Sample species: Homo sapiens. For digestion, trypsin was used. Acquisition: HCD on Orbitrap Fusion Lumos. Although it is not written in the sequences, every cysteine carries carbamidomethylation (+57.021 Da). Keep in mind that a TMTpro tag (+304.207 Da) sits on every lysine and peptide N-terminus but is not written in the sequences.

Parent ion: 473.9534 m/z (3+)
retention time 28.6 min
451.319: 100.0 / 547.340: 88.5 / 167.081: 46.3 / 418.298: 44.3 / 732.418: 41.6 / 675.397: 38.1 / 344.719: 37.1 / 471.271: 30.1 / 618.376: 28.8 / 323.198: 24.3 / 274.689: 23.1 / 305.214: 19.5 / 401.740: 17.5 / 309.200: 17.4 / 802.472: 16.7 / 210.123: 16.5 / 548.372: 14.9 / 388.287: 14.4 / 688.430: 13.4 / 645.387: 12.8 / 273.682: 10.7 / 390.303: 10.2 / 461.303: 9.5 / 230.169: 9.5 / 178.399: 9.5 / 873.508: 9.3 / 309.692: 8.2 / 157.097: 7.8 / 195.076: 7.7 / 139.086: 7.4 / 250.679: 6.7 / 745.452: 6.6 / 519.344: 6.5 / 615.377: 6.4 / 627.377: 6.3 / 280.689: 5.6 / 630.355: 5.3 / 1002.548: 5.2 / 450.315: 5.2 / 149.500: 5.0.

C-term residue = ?
Lysine, symbol K.

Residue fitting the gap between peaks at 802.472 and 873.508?
The spacing comes out at 71.036. That corresponds to alanine (A), residue mass 71.037.

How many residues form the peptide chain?
A total of 7 residues.

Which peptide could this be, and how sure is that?
LEAVDHK
Match confidence: 95%
Also possible: none

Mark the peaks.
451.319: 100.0 y1 / 547.340: 88.5 b2 / 167.081: 46.3 ? / 418.298: 44.3 b1 / 732.418: 41.6 ? / 675.397: 38.1 ? / 344.719: 37.1 ? / 471.271: 30.1 ? / 618.376: 28.8 b3 / 323.198: 24.3 ? / 274.689: 23.1 ? / 305.214: 19.5 whole tag / 401.740: 17.5 y4(2+) / 309.200: 17.4 ? / 802.472: 16.7 y4 / 210.123: 16.5 ? / 548.372: 14.9 ? / 388.287: 14.4 ? / 688.430: 13.4 ? / 645.387: 12.8 ? / 273.682: 10.7 ? / 390.303: 10.2 a1 / 461.303: 9.5 ? / 230.169: 9.5 ? / 178.399: 9.5 ? / 873.508: 9.3 y5 / 309.692: 8.2 ? / 157.097: 7.8 ? / 195.076: 7.7 ? / 139.086: 7.4 ? / 250.679: 6.7 ? / 745.452: 6.6 ? / 519.344: 6.5 a2 / 615.377: 6.4 ? / 627.377: 6.3 ? / 280.689: 5.6 ? / 630.355: 5.3 ? / 1002.548: 5.2 y6 / 450.315: 5.2 ? / 149.500: 5.0 ?.